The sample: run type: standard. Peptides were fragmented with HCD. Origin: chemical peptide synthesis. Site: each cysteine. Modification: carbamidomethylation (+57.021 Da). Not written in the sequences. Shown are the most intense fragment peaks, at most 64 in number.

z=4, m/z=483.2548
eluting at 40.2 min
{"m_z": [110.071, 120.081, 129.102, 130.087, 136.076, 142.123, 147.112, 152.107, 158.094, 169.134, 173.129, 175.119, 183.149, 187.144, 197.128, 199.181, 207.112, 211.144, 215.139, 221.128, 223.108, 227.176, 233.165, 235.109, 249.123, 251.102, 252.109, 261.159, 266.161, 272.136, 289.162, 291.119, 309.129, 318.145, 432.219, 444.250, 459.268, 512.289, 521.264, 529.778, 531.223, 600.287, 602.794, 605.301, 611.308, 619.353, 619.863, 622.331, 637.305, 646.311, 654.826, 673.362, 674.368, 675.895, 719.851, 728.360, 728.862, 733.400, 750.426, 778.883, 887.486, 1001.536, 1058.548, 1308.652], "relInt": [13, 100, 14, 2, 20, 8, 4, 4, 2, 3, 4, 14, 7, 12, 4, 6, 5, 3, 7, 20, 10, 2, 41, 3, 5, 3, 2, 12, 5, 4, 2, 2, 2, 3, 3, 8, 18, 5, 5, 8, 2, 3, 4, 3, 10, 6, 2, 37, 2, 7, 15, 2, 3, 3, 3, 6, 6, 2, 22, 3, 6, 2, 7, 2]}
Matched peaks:
y1	175.119
y2	289.162
y4	459.268
y5	622.331
y6	750.426
y7	887.486
y7++	444.250
y8	1001.536
y9	1058.548
y9++	529.778
y10++	611.308
y11++	654.826
y12++	728.360
y13++	778.883
b2	261.159
y1-NH3	158.094
y2-NH3	272.136
y5-NH3	605.301
y6-NH3	733.400
y9-NH3++	521.264
y10-NH3++	602.794
y11-NH3++	646.311
y12-NH3++	719.851
a2	233.165
LT-CO internal	187.144
LT-H2O internal	197.128
IL-CO internal	199.181
FS-CO internal	207.112
LT internal	215.139
TF-CO internal	221.128
SY-CO internal	223.108
IL internal	227.176
FS internal	235.109
TF internal	249.123
SY internal	251.102
NH internal	252.109
HK internal	266.161
GNH internal	309.129
immonium H	110.071
immonium F	120.081
immonium Y	136.076
y12++ M+1	728.862
Best candidate: FILTFSYGNHKYGLNR
Conf.: 99%
Modified residues: none; Theoretical neutral mass: 1928.9897 Da; Mass error: +0.2 ppm; Backbone bonds with an ion: 13 of 15; Measured neutral mass: 1928.990 Da; Stretches of unproven order: F1-I2, G13-L14